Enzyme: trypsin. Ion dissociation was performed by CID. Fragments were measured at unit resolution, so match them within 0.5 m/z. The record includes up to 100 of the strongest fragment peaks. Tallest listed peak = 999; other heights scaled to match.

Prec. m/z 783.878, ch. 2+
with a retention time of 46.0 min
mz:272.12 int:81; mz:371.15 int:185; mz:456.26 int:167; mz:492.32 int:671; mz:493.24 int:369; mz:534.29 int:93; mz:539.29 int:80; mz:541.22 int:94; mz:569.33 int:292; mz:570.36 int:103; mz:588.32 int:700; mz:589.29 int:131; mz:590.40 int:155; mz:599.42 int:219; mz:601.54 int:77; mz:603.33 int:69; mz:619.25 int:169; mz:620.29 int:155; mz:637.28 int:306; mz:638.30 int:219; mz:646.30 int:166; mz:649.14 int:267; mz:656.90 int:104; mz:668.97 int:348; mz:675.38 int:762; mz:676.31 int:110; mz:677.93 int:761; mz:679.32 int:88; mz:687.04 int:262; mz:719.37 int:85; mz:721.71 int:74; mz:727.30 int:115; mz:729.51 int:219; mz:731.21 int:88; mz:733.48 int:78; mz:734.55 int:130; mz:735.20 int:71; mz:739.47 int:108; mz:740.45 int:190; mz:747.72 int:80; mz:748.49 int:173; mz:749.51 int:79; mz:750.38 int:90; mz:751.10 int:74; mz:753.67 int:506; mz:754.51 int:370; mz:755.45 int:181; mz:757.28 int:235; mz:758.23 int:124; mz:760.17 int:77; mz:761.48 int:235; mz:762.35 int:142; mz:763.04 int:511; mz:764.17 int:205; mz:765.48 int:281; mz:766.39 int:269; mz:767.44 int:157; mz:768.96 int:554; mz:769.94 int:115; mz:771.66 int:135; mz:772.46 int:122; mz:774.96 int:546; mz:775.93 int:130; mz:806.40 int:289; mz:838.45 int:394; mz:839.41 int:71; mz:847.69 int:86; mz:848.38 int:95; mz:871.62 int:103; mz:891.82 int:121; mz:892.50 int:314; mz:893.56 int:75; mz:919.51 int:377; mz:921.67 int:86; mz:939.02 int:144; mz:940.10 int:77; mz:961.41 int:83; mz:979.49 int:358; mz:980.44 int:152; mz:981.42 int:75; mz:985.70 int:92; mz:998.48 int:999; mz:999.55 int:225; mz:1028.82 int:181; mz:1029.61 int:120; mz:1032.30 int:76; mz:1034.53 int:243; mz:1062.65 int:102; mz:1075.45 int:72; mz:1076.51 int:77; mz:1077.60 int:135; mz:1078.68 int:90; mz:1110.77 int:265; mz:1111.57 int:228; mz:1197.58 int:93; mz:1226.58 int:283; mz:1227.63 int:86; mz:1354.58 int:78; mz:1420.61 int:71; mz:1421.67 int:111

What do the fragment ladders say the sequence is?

Precursor neutral mass is 1565.741 Da (m/z 783.878, charge state 2+).

Starting from water plus a proton (19.018), the y series reads from the C-terminus:
y? 588.32: +569.30 = an open gap
y? 675.38: +87.06 = S
y? 838.45: +163.07 = Y
y? 998.48: +160.03 = C(+57.02)
y? 1111.57: +113.09 = L/I
y? 1226.58: +115.01 = D
y? 1354.58: +128.00 = K/Q
From the last y ion to the intact peptide (MH+): 212.17 = a gap consistent with D + P, or L/I + V

Stepping through the b ions from the N-terminus, beginning from a proton (1.007):
b? 456.26: +455.25 = an open gap
b? 569.33: +113.07 = L/I
b? 729.51: +160.18 = C(+57.02)
b? 892.50: +162.99 = Y
b? 979.49: +86.99 = S
b? 1076.51: +97.02 = P
b? 1420.61: +344.10 = an open gap
MH+ minus water minus the last b ion: 128.13 = K/Q

The steps fix [gap 212.17](K/Q)DLC(+57.02)YSP[gap 344.10](K/Q), where a mass stands for residues that they leave open. L is written for L/I.

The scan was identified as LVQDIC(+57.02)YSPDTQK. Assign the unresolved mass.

LV weighs 212.152, for the gap of 212.17.
DTQ weighs 344.133, for the gap of 344.10.
The peptide's calculated mass is 1565.740 Da.

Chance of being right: 99%
Peak identities:
- y5, 588.32
- y6, 675.38
- y7, 838.45
- y8, 998.48
- y9, 1111.57
- y10, 1226.58
- y11, 1354.58
- y11^2, 677.93
- b4, 456.26
- b5, 569.33
- b6, 729.51
- b7, 892.50
- b8, 979.49
- b9, 1076.51
- b12, 1420.61
- b8-H2O, 961.41
- precursor-H2O^2, 774.96
- y5 13C, 589.29
- y6 13C, 676.31
- y7 13C, 839.41
- b7 13C, 893.56
- y8 13C, 999.55
- y10 13C, 1227.63